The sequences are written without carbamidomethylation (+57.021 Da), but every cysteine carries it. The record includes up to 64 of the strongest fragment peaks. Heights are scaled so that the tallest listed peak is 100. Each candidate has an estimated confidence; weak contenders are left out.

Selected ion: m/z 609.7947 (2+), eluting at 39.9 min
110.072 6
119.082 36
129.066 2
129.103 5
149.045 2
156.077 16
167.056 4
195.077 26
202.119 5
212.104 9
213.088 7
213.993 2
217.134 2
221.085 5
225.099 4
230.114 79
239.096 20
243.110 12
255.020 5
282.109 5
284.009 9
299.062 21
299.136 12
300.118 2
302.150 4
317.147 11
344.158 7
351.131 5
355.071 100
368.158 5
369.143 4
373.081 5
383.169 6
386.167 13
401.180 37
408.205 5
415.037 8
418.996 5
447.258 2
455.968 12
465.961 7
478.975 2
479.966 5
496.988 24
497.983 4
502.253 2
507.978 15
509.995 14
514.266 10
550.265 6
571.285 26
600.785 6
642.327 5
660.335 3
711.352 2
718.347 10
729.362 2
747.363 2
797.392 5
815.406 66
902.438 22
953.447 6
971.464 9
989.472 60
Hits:
#1 TQSSPFGIGTSH (prob. 99%)
Formula: C52H79N15O19
Calculated mass: 1217.5677 Da
Explained intensity: 54%
Backbone bonds with an ion: 10 of 11
Source protein: Aryl hydrocarbon receptor nuclear translocator 2 (ARNT2, Q9HBZ2)
Protein positions: 593-604
Organism: Homo sapiens
Neutral mass: 1217.575 Da
Order not shown by the fragments: T1-Q2
Annotation:
110.072 6 imm. H
119.082 36 ?
129.066 2 ?
129.103 5 ?
149.045 2 ?
156.077 16 y1
167.056 4 ?
195.077 26 ?
202.119 5 a2
212.104 9 b2-H2O
213.088 7 b2-NH3
213.993 2 ?
217.134 2 ?
221.085 5 ?
225.099 4 y2-H2O
230.114 79 b2
239.096 20 ?
243.110 12 y2
255.020 5 ?
282.109 5 ?
284.009 9 ?
299.062 21 ?
299.136 12 b3-H2O
300.118 2 b3-NH3
302.150 4 internal PFG
317.147 11 b3
344.158 7 y3
351.131 5 ?
355.071 100 ?
368.158 5 ?
369.143 4 ?
373.081 5 ?
383.169 6 y4-H2O
386.167 13 b4-H2O
401.180 37 y4
408.205 5 y8²⁺
415.037 8 ?
418.996 5 ?
447.258 2 ?
455.968 12 ?
465.961 7 ?
478.975 2 ?
479.966 5 ?
496.988 24 ?
497.983 4 ?
502.253 2 ?
507.978 15 ?
509.995 14 ?
514.266 10 y5
550.265 6 y11-H2O²⁺
571.285 26 y6
600.785 6 parent-H2O²⁺
642.327 5 ?
660.335 3 ?
711.352 2 ?
718.347 10 y7
729.362 2 ?
747.363 2 ?
797.392 5 y8-H2O
815.406 66 y8
902.438 22 y9
953.447 6 ?
971.464 9 y10-H2O
989.472 60 y10

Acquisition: The origin of the sample is Homo sapiens. Fragmentation: HCD.